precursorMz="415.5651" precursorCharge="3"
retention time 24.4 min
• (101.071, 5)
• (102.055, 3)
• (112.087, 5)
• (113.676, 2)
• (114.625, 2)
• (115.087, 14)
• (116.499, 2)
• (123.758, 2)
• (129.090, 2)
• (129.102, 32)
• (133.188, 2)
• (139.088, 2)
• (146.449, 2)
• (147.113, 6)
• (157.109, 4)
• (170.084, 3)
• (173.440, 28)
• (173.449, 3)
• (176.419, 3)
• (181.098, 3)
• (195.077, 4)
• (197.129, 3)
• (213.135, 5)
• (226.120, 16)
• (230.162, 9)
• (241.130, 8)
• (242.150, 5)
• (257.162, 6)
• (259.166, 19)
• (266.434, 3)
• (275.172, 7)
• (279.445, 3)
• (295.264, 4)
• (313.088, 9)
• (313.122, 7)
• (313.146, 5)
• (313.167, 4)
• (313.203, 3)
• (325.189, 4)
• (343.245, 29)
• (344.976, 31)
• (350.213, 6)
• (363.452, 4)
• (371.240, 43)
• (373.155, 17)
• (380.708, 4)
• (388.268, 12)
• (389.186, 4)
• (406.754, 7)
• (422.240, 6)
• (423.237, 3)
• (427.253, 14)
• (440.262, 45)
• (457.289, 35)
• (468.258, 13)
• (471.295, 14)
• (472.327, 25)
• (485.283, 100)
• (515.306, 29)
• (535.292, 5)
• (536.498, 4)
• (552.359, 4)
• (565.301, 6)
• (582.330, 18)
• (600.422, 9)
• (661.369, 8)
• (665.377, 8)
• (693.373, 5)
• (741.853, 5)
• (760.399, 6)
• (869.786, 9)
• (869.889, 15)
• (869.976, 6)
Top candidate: RTLNPQM(ox)LQK (confidence 99%)
PTMs: oxidation on M7 | Share of listed intensity explained: 47% | Cleavages seen: 6 of 9 | From protein: Protein SDA1 homolog (SDAD1, Q9NVU7) | Protein's organism: Homo sapiens | Measured neutral mass: 1243.673 Da | Residues the ladder does not order: R1-L3, M7-L8
Fragment matches: {"y1": 147.113, "y2": 275.172, "y4": 535.292, "y6": 760.399, "y6^2": 380.708, "b3": 371.240, "b4": 485.283, "b5": 582.330, "y1-H2O": 129.102, "y2-H2O": 257.162, "y4-CH4SO": 471.295, "b2-NH3": 241.130, "b4-NH3": 468.258, "b6-NH3": 693.373, "a2": 230.162, "a3": 343.245, "a4": 457.289, "internal-LNP": 325.189, "internal-PQM(ox)": 373.155, "internal-QM(ox)L": 389.186, "imm(Q)": 101.071, "imm(R-NH3)": 112.087}

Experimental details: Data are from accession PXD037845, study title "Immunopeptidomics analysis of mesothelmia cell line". Origin (species): Homo sapiens. Was there a digestion step? No, the peptides were measured without protease treatment. The peptides were measured on Orbitrap Fusion.